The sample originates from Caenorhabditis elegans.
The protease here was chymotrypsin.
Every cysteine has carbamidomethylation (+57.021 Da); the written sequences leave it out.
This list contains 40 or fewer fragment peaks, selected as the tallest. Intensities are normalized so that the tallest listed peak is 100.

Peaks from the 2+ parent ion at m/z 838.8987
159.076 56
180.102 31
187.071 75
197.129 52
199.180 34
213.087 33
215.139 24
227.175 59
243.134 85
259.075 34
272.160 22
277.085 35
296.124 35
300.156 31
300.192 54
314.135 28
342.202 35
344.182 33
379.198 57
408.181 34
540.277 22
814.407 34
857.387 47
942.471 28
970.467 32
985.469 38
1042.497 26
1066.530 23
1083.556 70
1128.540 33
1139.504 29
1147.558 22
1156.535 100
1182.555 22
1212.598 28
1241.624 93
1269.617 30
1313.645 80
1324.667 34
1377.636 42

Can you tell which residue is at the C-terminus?
That is leucine or isoleucine (L/I).

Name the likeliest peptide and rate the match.
#1 DAITEGARGNGNLM[Oxidation]EL	almost certain, 99%

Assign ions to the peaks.
ion	m/z
a2	159.076
b2	187.071
y2-H2O	243.134
a3	272.160
b3	300.156
y3-CH4SO	344.182
y3	408.181
b8	814.407
b10	985.469
b11	1042.497
y11-CH4SO	1083.556
a12	1128.540
b12-NH3	1139.504
y11	1147.558
b12	1156.535
y12-CH4SO	1212.598
a13	1241.624
b13	1269.617
y13-CH4SO	1313.645
y13	1377.636

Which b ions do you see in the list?
b2, b3, b8, b10, b11, b12 and b13.

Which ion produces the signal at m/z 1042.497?
Peak at m/z 1042.497, assigned b11: the first 11 residues (DAITEGARGNG), charge 1+.